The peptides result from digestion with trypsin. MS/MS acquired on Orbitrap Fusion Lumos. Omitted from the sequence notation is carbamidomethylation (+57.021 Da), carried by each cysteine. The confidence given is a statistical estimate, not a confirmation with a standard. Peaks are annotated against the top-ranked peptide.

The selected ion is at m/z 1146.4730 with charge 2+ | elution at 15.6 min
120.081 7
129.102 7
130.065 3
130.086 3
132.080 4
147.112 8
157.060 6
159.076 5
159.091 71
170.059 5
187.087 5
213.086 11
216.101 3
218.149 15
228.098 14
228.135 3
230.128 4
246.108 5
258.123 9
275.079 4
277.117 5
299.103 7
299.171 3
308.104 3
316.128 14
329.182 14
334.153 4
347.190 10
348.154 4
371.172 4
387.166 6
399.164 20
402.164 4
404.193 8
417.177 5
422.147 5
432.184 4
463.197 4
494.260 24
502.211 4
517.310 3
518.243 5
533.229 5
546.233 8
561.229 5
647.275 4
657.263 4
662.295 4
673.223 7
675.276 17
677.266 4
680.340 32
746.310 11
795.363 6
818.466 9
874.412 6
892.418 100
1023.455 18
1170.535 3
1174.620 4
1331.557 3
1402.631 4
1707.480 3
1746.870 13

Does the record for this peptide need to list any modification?
No, none to report.

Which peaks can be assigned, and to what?
147.112	y_1 +K
218.149	y_2 +A
347.190	y_3 +E
494.260	y_4 +F
680.340	y_5 +W
795.363	y_6 +D
892.418	y_7 +P
1023.455	y_8 +M
1170.535	y_9 +F
246.108	b_3 +SSA
432.184	b_4 +W
561.229	b_5 +E
129.102	y_1-H2O
130.086	y_1-NH3
329.182	y_3-H2O
874.412	y_7-H2O
657.263	y_10-NH3++
157.060	b_2-H2O
228.098	b_3-H2O
404.193	a_4
159.076	internal SA
213.086	internal PD
230.128	internal AW-CO
258.123	internal AW
275.079	internal NC
277.117	internal FE
308.104	internal CF
316.128	internal WE
334.153	internal WF
348.154	internal FEA
387.166	internal AWE
399.164	internal PDW
402.164	internal TGEN
417.177	internal WET
422.147	internal NCF
463.197	internal WFE
546.233	internal PDWF
675.276	internal PDWFE
746.310	internal PDWFEA
120.081	immonium F
159.091	immonium W

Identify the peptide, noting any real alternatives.
SSAWETGENCFMPDWFEAK (very high)